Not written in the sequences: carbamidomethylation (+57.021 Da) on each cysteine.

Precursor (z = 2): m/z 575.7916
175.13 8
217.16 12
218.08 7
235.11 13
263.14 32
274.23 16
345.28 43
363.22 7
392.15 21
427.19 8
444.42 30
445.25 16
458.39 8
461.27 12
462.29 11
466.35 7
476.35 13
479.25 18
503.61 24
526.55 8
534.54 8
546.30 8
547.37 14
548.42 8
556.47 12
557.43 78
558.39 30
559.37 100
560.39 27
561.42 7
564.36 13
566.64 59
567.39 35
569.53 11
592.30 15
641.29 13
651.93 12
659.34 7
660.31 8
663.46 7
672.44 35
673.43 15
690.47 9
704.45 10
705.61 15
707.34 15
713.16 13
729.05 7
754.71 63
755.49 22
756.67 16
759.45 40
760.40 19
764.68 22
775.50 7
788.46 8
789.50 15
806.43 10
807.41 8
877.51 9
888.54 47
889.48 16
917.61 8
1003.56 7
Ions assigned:
175.13  y1
274.23  y2
345.28  y3
444.42  y4
559.37  y5
672.44  y6
759.45  y7
888.54  y8
1003.56  y9
263.14  b2
392.15  b3
479.25  b4
592.30  b5
707.34  b6
806.43  b7
877.51  b8
427.19  y4-17
461.27  b4-18
788.46  b7-18
235.11  a2
564.36  a5
566.64  precursor-18^2
560.39  y5 iso1
673.43  y6 iso1
760.40  y7 iso1
889.48  y8 iso1
Interpretation: FDESIDVAVR, probability 0.99
Modifications: none
Calculated mass: 1149.5666 Da
Precursor mass error: +1.8 ppm
Explained intensity: 52%
Backbone bonds with an ion: 9 of 9
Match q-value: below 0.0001
Protein match: Large ribosomal subunit protein uL1 (rplA, U1GDZ8)
Protein positions: 37-46
Protein's organism: Cutibacterium granulosum
Measured neutral mass: 1149.569 Da

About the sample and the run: Sampled organism(s): Cutibacterium granulosum DSM 20700. Proteins were proteolysed with trypsin. These are CID spectra acquired on Orbitrap Fusion Lumos. Expect fragment mass errors of up to 0.5 m/z.